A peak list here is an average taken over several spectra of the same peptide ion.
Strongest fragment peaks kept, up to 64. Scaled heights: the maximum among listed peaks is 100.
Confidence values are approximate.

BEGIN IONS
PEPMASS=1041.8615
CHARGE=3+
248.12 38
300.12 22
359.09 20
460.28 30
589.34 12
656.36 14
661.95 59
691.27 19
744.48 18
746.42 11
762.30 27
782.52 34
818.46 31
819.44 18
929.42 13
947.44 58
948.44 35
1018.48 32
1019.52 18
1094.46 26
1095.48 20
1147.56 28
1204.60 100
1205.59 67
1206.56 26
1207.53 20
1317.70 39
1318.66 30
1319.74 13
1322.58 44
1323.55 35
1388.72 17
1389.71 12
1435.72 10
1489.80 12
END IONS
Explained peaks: 248.12: y2+ +TK | 460.28: y4+ +VL | 818.46: y7+ +VMQ | 1018.48: y9+ +AE | 1147.56: y10+ +E | 1204.60: y11+ +G | 1317.70: y12+ +L | 1388.72: y13+ +A | 1489.80: y14+ +T | 691.27: b8+ | 762.30: b9+ +A | 1094.46: b12+ +GQF | 1322.58: b14+ +LD | 661.95: b14++ | 1435.72: b15+ +L | 782.52: b17++ +AG | 929.42: b11-H2O+ | 947.44: b11+ or y8+ | 819.44: y7+ isotope | 1019.52: y9+ isotope | 1095.48: b12+ isotope | 1205.59: y11+ isotope | 1318.66: y12+ isotope | 1323.55: b14+ isotope | 1389.71: y13+ isotope
Rank 1: AVGSTGM[Oxidation]AAGQFLDLAGATALGEAEVMQVLTK
Conf.: very strong
Not ruled out: nothing close
PTMs: oxidation on M7 | Calculated mass: 3122.5628 Da | Explained intensity: 81% | Bonds covered: 15 of 31 | Residues whose order the peaks leave open: A1-A8, G10-F12, L13-D14, A16-G17, A24-E25, V26-Q28, V29-L30, T31-K32

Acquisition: Taxon: Zea mays. Fragmentation = HCD. The fragment scans are low resolution (about ±0.5 m/z).